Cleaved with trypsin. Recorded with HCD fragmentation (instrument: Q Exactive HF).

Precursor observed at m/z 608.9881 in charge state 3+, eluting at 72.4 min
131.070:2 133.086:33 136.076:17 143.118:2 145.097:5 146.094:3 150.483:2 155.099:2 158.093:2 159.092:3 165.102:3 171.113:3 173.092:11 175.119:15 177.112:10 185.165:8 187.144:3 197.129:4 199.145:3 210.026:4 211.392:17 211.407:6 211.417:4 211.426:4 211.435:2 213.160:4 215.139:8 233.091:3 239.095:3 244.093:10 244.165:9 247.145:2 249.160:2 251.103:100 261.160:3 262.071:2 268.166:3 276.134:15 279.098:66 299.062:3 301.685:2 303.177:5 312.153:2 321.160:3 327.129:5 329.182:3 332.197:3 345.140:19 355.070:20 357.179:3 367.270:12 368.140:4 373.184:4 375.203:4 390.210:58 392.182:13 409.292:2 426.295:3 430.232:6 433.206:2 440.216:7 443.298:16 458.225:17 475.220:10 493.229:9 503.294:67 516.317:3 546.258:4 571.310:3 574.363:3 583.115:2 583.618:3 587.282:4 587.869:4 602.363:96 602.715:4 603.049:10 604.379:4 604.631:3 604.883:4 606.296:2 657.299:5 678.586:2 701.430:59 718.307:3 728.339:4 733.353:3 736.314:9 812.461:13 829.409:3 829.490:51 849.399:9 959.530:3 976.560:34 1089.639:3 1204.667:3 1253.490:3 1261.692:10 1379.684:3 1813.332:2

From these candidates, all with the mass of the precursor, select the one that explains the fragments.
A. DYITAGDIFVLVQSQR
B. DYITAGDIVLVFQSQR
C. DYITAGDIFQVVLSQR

Chosen: C (DYITAGDIFQVVLSQR). Ion types: b and y; matched: 13 for A, 12 for B and 17 for C.

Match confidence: 0.99
Ions assigned:
175.119  y1
303.177  y2
390.210  y3
503.294  y4
602.363  y5
301.685  y5++
701.430  y6
829.490  y7
976.560  y8
1089.639  y9
1204.667  y10
1261.692  y11
279.098  b2
392.182  b3
493.229  b4
736.314  b7
849.399  b8
158.093  y1-NH3
373.184  y3-NH3
812.461  y7-NH3
959.530  y8-NH3
475.220  b4-H2O
546.258  b5-H2O
718.307  b7-H2O
251.103  a2
145.097  internal-TA-CO
173.092  internal-TA
185.165  internal-VL-CO
187.144  internal-IT-CO
197.129  internal-IT-H2O
199.145  internal-VV
213.160  internal-VL
215.139  internal-IT
244.093  internal-AGD
261.160  internal-IF
276.134  internal-FQ
329.182  internal-LSQ
345.140  internal-TAGD
357.179  internal-AGDI
375.203  internal-FQV
433.206  internal-GDIF
136.076  immonium Y